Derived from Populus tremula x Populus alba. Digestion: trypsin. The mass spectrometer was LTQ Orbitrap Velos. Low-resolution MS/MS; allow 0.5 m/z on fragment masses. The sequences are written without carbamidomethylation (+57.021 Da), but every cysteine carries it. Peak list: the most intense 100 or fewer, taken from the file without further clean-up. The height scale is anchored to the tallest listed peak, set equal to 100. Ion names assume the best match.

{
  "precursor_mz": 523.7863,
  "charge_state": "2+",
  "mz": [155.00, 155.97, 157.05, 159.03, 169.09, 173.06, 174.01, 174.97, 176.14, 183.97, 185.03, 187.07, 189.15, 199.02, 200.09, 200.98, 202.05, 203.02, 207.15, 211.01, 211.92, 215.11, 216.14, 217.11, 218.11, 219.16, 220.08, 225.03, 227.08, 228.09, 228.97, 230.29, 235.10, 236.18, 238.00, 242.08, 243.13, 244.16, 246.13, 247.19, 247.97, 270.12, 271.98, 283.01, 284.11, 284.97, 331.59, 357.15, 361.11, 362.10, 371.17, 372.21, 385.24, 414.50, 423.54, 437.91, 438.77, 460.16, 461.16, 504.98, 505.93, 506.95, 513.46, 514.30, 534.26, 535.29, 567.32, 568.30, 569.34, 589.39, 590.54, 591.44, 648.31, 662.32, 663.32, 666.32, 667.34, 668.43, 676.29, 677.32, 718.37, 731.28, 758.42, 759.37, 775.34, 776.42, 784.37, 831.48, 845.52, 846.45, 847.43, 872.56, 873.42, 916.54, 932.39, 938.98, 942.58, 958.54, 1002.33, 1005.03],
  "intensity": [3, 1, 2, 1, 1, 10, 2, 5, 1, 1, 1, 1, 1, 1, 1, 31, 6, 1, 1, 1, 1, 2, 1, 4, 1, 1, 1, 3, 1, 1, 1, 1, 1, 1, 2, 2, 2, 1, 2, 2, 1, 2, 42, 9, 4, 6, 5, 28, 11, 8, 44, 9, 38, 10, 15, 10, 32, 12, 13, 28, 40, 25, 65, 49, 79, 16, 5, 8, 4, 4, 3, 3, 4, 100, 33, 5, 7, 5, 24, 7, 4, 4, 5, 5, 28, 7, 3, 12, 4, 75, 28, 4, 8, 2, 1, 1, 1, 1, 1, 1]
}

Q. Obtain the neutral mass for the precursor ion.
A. 1045.558 Da, which is the difference m/z − 1.00728 multiplied by 2.

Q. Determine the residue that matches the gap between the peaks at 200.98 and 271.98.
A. Between the peaks lies a gap of 71.00, matching alanine (A), for which the residue mass is 71.04.

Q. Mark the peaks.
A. 157.05: y1-H2O; 173.06: a2; 174.97: y1; 200.98: b2; 271.98: b3; 357.15: a4; 371.17: y3; 372.21: y3 isotope; 385.24: b4; 534.26: y4; 535.29: y4 isotope; 648.31: a6; 662.32: y5; 663.32: y5 isotope; 676.29: b6; 677.32: b6 isotope; 758.42: y6-NH3; 775.34: y6; 776.42: y6 isotope; 846.45: y7; 847.43: y7 isotope; 872.56: b8

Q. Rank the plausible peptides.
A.
1) AEAIQYPVR (prob. 98%)

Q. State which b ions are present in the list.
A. b2, b3, b4, b6 and b8.